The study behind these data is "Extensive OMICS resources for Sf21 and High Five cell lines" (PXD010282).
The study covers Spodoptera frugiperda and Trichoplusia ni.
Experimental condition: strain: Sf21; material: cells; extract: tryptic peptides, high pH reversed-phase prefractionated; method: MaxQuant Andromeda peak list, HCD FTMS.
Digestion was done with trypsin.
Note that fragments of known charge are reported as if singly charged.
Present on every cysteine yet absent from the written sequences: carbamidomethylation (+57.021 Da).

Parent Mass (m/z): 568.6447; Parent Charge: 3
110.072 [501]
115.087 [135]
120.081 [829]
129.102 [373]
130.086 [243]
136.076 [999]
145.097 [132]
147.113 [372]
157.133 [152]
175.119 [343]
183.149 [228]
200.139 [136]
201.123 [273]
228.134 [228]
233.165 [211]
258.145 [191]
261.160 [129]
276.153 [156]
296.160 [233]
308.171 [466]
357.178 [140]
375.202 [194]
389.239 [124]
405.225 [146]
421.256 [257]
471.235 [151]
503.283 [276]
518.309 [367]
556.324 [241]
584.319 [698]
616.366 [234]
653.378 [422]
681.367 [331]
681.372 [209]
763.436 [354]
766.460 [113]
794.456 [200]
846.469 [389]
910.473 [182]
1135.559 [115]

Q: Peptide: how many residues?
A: 14 residues in total.

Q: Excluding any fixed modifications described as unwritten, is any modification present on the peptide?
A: Modified: yes (oxidation on M8).

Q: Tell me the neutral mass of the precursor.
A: M = (m/z − 1.00728) × 3 = 1702.912 Da.

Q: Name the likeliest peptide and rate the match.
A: LGHLYPIM(ox)FLNLEK
ID confidence: secure, 99%

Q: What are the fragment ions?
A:
- 110.07: immonium H
- 120.08: immonium F
- 129.10: y1-H2O+
- 130.09: y1-NH3+
- 136.08: immonium Y
- 147.11: y1+
- 200.14: internal LN-CO
- 228.13: internal LN
- 233.17: internal FL-CO
- 258.15: y2-H2O+
- 261.16: internal FL
- 276.15: y2+
- 308.17: b3+
- 357.18: internal NLE
- 375.20: internal FLN
- 389.24: y3+
- 421.26: b4+
- 471.24: internal GHLY
- 503.28: y4+
- 556.32: a5+
- 584.32: b5+
- 616.37: y5+
- 653.38: a6+
- 681.37: b6+
- 763.44: y6+
- 766.46: a7+
- 794.46: b7+
- 846.47: y7-CH4SO+
- 910.47: y7+

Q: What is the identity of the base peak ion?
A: The peak at m/z 136.076 is assigned to immonium Y, which represents the immonium ion of tyrosine.

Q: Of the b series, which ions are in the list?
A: b3, b4, b5, b6 and b7.

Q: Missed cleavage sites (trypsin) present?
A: None present.